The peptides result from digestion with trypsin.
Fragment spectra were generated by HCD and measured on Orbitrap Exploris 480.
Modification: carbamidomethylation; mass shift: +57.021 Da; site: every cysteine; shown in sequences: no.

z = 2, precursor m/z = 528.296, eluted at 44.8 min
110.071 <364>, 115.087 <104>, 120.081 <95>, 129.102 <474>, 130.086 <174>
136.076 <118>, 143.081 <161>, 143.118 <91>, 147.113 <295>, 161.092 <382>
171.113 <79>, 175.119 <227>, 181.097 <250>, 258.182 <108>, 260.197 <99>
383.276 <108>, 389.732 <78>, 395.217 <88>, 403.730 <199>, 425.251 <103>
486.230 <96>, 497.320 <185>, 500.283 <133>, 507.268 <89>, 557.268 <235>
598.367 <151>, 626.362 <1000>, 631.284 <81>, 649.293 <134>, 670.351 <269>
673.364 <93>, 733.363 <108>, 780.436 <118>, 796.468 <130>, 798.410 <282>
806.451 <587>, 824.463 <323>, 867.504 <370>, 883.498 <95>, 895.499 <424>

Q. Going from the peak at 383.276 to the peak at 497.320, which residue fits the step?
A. The gap is 114.044, which matches asparagine (N), residue mass 114.043.

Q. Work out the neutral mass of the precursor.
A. In daltons, 1054.577, from (m/z − 1.00728) × 2.

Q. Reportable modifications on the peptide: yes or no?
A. Modifications to report: none.

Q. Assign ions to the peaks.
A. 161.092 = y2 +AA, 383.276 = b3 +RII, 497.320 = b4 +N, 626.362 = b5 +E, 824.463 = b7 +PT, 895.499 = b8 +A, 143.081 = y2-H2O, 806.451 = b7-H2O, 403.730 = b7-H2O^2+, 598.367 = a5, 796.468 = a7, 867.504 = a8

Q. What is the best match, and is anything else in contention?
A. RIINEPTAAA (0.99)

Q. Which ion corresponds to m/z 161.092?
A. For m/z 161.092, the assignment is y2: the last 2 residues (AA), charge 1+.

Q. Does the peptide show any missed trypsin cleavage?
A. Yes, 1; the enzyme did not cut after R1.

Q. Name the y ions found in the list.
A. y2.

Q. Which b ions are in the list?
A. b3, b4, b5, b7 and b8.